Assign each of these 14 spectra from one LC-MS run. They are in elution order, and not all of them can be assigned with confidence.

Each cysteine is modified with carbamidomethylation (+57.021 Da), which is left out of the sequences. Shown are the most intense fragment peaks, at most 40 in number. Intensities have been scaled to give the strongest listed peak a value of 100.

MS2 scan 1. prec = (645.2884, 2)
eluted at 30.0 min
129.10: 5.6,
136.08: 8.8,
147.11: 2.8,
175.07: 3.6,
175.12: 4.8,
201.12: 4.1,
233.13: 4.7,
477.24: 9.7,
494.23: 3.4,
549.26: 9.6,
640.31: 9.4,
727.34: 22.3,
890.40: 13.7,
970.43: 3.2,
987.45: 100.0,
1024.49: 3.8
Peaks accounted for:
ion	m/z
y8	987.45
y6	727.34
y7	890.40
y4	477.24
y9-18^2	549.26
y5	640.31
immonium Y	136.08
y1	175.12
b2	175.07
y8^2	494.23
y8-17	970.43
Candidate: SSQPYSYSTNR
Confidence: very strong, 99%

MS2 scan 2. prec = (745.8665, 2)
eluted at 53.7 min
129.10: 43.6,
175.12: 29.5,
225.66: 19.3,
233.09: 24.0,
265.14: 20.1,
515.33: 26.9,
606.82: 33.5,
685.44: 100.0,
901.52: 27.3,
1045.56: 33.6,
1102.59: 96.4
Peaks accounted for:
ion	m/z
y6	685.44
y11	1102.59
y10	1045.56
y12-18^2	606.82
y1	175.12
y8	901.52
y4	515.33
a2	233.09
Candidate: MEQGGSTDGILQVR
Confidence: strong, 90%

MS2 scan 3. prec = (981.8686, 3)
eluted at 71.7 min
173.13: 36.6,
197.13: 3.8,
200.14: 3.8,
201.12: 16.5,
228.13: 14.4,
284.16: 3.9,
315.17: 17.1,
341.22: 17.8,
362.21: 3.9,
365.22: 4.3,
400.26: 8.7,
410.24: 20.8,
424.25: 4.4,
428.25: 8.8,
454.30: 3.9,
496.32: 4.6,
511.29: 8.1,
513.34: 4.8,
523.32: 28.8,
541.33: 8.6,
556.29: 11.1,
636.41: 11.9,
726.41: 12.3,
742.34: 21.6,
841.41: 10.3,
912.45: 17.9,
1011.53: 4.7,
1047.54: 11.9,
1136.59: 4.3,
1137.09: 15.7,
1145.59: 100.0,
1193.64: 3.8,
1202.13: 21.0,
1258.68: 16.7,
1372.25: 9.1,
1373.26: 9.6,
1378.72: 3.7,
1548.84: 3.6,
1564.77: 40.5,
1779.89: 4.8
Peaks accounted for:
ion	m/z
y24^2	1145.59
y17	1564.77
a2	173.13
b6-18	523.32
y8	742.34
y25^2	1202.13
b5-18	410.24
y10	912.45
GGIL internal	341.22
b4	315.17
y26^2	1258.68
b2	201.12
y24-17^2	1137.09
VQ internal	228.13
b7-18	636.41
y22^2	1047.54
y6	556.29
y9	841.41
y29^2	1372.25
b5	428.25
a5	400.26
b6	541.33
PVSVQ internal	511.29
a6	513.34
y19	1779.89
y11	1011.53
y24-18^2	1136.59
PVS internal	284.16
y4	362.21
VQ-28 internal	200.14
PV internal	197.13
y25-17^2	1193.64
Candidate: TVGGILLPVSVQSKPNGGEVVAVGEGHSAGK
Confidence: strong, 90%

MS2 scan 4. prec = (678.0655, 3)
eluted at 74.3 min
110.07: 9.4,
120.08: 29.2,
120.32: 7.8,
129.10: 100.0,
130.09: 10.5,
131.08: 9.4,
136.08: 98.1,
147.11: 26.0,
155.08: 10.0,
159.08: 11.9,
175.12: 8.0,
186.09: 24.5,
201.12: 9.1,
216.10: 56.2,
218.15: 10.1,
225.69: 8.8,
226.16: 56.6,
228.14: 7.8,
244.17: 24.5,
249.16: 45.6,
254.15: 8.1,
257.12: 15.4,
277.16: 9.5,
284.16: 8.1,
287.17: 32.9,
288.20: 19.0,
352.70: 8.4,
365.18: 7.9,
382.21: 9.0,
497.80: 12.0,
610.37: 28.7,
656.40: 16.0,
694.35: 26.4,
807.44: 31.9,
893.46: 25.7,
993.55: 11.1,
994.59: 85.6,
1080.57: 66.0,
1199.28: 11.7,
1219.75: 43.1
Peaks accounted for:
ion	m/z
y1-18	129.10
y10	994.59
b3	216.10
y12	1219.75
y12^2	610.37
y1	147.11
y6	656.40
y10^2	497.80
b2	159.08
y1-17	130.09
y2	218.15
a2	131.08
y2-17	201.12
Candidate: TGGVQLASVPKPGALPLVEAK
Confidence: strong, 90%

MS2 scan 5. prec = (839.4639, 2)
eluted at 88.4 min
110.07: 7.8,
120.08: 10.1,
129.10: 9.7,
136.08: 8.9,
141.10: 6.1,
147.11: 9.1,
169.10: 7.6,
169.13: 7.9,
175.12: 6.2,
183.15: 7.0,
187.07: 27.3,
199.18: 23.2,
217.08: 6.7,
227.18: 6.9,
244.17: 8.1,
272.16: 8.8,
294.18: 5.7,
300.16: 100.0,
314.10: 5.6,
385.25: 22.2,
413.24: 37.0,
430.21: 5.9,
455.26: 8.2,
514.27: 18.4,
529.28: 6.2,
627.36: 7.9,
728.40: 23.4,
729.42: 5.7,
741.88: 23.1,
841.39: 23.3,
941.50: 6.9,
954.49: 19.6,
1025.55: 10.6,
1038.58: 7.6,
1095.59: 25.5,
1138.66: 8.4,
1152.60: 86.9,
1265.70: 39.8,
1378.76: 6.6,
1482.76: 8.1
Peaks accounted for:
ion	m/z
b3	300.16
y11	1152.60
y12	1265.70
b4	413.24
b2	187.07
y10	1095.59
y6	728.40
II-28 internal	199.18
a4	385.25
y4	514.27
immonium F	120.08
y1-18	129.10
y1	147.11
immonium Y	136.08
a3	272.16
y5	627.36
y9	1038.58
II internal	227.18
y8	941.50
y13	1378.76
y2	294.18
Candidate: GEIIIGGPNVTLGYFK
Confidence: very strong, 99%

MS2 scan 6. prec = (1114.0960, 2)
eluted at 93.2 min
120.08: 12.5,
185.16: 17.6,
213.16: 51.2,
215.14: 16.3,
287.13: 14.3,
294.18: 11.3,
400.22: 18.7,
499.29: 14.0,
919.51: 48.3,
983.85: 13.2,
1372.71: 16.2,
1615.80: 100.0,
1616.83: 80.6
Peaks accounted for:
ion	m/z
y14	1615.80
b2	213.16
y8	919.51
ITGQ internal	400.22
a2	185.16
IT internal	215.14
y12-17	1372.71
immonium F	120.08
y2	294.18
Candidate: LVITGQPEQLDNPWGITAFK
Confidence: weak, 60%
Could also be: none of these (weak, 40%)

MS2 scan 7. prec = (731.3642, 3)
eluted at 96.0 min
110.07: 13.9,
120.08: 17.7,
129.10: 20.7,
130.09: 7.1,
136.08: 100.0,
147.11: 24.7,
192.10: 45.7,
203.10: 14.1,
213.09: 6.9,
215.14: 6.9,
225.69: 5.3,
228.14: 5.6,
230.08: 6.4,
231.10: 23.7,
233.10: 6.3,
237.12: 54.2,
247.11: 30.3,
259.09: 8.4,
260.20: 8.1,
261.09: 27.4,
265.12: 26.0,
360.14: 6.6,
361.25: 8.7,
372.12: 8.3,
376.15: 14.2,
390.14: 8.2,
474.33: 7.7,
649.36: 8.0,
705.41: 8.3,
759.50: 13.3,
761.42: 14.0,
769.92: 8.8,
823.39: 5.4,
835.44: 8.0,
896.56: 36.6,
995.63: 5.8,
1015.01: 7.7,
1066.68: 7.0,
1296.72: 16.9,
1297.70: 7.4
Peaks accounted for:
ion	m/z
immonium Y	136.08
a2	237.12
y8	896.56
b2-18	247.11
EM internal	261.09
b2	265.12
y1	147.11
TE internal	231.10
y1-18	129.10
y12	1296.72
b3-18	376.15
TE-28 internal	203.10
immonium H	110.07
y7	759.50
y14^2	769.92
y3	361.25
EE internal	259.09
EEM-18 internal	372.12
y13^2	705.41
EEM internal	390.14
y2	260.20
y15^2	835.44
y4	474.33
y18^2	1015.01
y1-17	130.09
TE-18 internal	213.09
LT internal	215.14
TEE internal	360.14
EM-28 internal	233.10
y9	995.63
Candidate: YTEEMELDDAVHTAILTLK
Confidence: very strong, 99%

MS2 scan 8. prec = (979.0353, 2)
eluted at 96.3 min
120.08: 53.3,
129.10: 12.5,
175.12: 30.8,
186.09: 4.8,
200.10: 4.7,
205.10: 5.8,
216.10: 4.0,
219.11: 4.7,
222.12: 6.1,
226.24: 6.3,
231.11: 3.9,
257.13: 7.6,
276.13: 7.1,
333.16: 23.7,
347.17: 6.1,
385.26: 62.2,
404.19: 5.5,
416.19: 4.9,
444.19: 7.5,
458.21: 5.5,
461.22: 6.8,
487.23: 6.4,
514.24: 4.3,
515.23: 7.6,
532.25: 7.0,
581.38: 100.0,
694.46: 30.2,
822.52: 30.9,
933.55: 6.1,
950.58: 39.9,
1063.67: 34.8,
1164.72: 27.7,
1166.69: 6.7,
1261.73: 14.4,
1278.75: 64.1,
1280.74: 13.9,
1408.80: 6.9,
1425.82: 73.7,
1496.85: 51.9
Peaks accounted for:
ion	m/z
y5	581.38
y12	1425.82
y11	1278.75
y3	385.26
immonium F	120.08
y13	1496.85
y8	950.58
y9	1063.67
y7	822.52
y1	175.12
y6	694.46
y10	1164.72
b4	333.16
y11-17	1261.73
QQ internal	257.13
b6-17	515.23
b5-17	444.19
b3	276.13
b6	532.25
y12-17	1408.80
b5	461.22
y8-17	933.55
QAF internal	347.17
FG internal	205.10
AFGQ internal	404.19
GQ internal	186.09
AF internal	219.11
QA internal	200.10
b6-18	514.24
NT internal	216.10
Candidate: GAFGQAFNTLQQLPVPIR
Confidence: very strong, 99%

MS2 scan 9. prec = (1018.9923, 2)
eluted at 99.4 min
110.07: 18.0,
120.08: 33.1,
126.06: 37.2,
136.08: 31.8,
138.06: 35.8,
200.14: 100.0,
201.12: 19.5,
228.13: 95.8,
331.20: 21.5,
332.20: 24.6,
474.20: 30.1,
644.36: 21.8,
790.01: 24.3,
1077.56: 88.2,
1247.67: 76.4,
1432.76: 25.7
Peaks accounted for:
ion	m/z
a2	200.14
b2	228.13
y11	1077.56
y13	1247.67
immonium F	120.08
b4	474.20
y15	1432.76
y6	644.36
y3	331.20
Candidate: NIMDMNAGLGSFAAALESPK
Confidence: strong, 90%

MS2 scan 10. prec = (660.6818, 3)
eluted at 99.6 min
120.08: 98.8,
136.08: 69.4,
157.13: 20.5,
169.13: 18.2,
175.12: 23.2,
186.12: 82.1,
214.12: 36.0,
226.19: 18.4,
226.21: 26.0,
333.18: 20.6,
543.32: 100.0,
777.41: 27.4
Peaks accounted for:
ion	m/z
y5	543.32
immonium F	120.08
a2	186.12
immonium Y	136.08
b2	214.12
y7	777.41
y3	333.18
Candidate: NVLAIAIETDYSFPLADK
Confidence: weak, 60%
Could also be: none of these (weak, 40%)

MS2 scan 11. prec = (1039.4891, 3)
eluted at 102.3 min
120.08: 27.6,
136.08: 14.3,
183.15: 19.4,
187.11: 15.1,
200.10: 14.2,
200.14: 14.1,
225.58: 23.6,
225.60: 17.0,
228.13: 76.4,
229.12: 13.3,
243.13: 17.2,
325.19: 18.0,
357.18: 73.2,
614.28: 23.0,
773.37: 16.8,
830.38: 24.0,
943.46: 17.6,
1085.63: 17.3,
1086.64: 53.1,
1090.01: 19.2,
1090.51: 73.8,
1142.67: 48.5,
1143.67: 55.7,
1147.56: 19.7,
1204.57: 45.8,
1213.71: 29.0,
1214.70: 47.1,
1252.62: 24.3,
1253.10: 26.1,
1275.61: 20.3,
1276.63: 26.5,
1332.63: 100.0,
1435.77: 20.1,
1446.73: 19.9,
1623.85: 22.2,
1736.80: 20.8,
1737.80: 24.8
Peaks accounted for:
ion	m/z
y13	1332.63
y9	1090.51
y11	1204.57
immonium F	120.08
y16 isotope	1737.80
y7	830.38
b6	614.28
y16	1736.80
y12	1275.61
y10	1147.56
y20^2	1090.01
NPI internal	325.19
y8	943.46
y6	773.37
a2	187.11
Candidate: VDLDGNPINPMTICMIGAGGFIGSHLCEK
Confidence: strong, 90%

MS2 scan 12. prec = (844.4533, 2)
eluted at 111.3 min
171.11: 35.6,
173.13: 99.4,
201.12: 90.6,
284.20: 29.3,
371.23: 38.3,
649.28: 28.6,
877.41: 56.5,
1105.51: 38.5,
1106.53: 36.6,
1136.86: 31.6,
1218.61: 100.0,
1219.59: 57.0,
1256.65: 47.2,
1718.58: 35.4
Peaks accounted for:
ion	m/z
y10	1218.61
a2	173.13
b2	201.12
y7	877.41
y9	1105.51
b4	371.23
IG internal	171.11
LIG internal	284.20
Candidate: SLIGVLDIYGFESFK
Confidence: weak, 60%
Could also be: SIIGVLDIYGFESFK (very weak, 30%)
The sequence fits with Ile and with Leu.

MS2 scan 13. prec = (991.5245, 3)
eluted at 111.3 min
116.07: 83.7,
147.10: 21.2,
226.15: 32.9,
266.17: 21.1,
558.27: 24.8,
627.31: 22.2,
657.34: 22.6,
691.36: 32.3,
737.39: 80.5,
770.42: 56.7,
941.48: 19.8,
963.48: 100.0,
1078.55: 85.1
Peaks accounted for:
ion	m/z
y8-18	963.48
y9	1078.55
y1	116.07
y6-18	737.39
b7	770.42
PK internal	226.15
b5	558.27
b6	657.34
y5	627.31
Candidate: LGCQVVLSPELQGMVVAIPEPKPWDIP
Confidence: weak, 60%
Could also be: none of these (weak, 40%)

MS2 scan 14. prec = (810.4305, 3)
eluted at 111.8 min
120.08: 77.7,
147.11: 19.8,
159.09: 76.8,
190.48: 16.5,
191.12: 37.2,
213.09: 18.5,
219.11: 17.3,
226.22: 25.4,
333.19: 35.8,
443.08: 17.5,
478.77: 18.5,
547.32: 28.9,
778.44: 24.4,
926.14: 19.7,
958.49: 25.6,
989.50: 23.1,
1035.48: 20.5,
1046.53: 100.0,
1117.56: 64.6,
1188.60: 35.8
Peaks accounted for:
ion	m/z
y9	1046.53
immonium W	159.09
y10	1117.56
y2	333.19
y11	1188.60
y4	547.32
b9	958.49
y8	989.50
y1	147.11
Candidate: VSWSLTGNLLAVAAGDNNVTLWK
Confidence: strong, 90%

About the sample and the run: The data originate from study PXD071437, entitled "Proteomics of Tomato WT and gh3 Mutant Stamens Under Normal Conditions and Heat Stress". Species of origin: Solanum lycopersicum. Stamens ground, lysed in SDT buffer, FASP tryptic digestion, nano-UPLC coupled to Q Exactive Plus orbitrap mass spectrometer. Conditions of this sample: strain: Micro-Tom; material: stamens from 10 mm floral buds. Proteolysis was carried out with trypsin.